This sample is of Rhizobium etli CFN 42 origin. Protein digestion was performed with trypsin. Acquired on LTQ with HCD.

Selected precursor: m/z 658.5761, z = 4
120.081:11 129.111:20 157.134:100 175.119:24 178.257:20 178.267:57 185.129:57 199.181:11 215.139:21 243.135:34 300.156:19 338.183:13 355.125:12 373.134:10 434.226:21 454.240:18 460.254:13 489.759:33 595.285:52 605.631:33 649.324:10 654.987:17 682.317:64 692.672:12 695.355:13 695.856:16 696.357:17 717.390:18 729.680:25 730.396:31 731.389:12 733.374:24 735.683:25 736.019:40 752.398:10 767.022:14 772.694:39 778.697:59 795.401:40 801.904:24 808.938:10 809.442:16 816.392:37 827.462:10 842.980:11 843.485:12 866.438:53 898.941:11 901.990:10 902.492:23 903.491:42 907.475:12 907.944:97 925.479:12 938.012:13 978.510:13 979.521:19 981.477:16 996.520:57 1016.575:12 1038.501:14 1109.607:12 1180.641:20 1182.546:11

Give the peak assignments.
120.081 [immonium F], 157.134 [a2], 175.119 [y1], 185.129 [b2], 300.156 [internal-LGE], 355.125 [internal-EEN-H2O], 373.134 [internal-EEN], 434.226 [y8++], 460.254 [y4], 605.631 [y17+++], 692.672 [y19+++], 695.856 [y13-H2O++], 696.357 [y13-NH3++], 733.374 [y14++], 735.683 [y20+++], 736.019 [y20+++ 13C], 778.697 [y21+++], 801.904 [y15++], 816.392 [y22+++], 898.941 [y17-H2O++], 907.944 [y17++], 981.477 [y18++], 1038.501 [y19++], 1182.546 [y11]

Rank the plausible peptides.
{"ALIEENFPDHGILGEEHGNVGLDR": "very strong"}

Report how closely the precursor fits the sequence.
By calculation the m/z is 658.5754, which means an error of +1.1 ppm.

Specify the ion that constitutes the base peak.
m/z 157.134, ion a2, the first 2 residues (AL), charge 1+, minus CO.

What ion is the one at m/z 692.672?
m/z 692.672 is y19+++: the last 19 residues (NFPDHGILGEEHGNVGLDR), charge 3+.

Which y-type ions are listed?
y1, y4, y8, y11, y14, y15, y17, y18, y19, y20, y21 and y22.